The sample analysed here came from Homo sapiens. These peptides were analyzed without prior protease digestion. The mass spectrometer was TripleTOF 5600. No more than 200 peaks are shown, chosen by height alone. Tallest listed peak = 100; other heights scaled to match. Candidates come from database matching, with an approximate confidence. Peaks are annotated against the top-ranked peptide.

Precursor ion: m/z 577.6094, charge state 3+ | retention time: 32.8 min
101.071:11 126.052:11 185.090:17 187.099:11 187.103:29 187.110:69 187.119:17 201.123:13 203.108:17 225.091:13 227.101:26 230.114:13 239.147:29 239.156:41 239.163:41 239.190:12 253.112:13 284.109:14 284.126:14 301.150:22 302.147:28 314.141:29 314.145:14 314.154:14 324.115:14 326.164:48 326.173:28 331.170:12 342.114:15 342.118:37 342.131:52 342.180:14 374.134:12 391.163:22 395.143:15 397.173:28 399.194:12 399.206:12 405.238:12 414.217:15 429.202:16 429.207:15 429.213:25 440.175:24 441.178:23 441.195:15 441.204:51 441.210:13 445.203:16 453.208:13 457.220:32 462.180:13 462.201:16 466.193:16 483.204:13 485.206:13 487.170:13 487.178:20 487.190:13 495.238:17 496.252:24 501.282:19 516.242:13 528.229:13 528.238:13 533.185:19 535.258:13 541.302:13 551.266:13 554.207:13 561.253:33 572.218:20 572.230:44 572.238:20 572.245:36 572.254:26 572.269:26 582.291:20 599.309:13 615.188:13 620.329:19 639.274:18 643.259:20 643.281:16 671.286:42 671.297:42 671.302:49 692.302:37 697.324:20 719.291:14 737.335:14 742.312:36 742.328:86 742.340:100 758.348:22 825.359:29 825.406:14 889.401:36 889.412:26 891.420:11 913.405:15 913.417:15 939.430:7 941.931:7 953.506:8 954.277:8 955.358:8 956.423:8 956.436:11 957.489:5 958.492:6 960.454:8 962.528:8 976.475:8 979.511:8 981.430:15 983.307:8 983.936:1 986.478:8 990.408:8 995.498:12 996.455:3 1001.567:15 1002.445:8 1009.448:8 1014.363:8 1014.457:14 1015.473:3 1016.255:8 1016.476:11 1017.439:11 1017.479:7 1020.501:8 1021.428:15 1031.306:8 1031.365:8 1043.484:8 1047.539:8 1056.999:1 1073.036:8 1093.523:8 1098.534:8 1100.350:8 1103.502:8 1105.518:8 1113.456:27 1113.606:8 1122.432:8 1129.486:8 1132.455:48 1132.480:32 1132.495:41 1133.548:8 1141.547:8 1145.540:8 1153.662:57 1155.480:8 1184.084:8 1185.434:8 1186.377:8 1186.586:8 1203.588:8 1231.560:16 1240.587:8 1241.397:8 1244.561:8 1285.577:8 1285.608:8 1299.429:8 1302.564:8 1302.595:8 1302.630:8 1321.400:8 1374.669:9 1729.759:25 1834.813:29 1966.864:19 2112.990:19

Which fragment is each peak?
[(187.110, "y2"), (301.150, "y3"), (429.207, "y4"), (599.309, "y6"), (342.131, "b3"), (441.195, "b4"), (572.238, "b5"), (671.302, "b6"), (742.340, "b7"), (889.412, "b8"), (1132.495, "b10"), (1231.560, "b11"), (1302.595, "b12"), (284.126, "y3-NH3"), (582.291, "y6-NH3"), (697.324, "y7-NH3"), (825.359, "y8-NH3"), (1043.484, "y10-NH3"), (1141.547, "y11-H2O"), (324.115, "b3-H2O"), (1285.577, "b12-NH3"), (185.090, "a2"), (314.145, "int. AQN"), (391.163, "int. FQD"), (101.071, "immonium Q")]

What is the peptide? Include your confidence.
DPEVMVAFQDVAQNPA
Assignment confidence: confident, 99%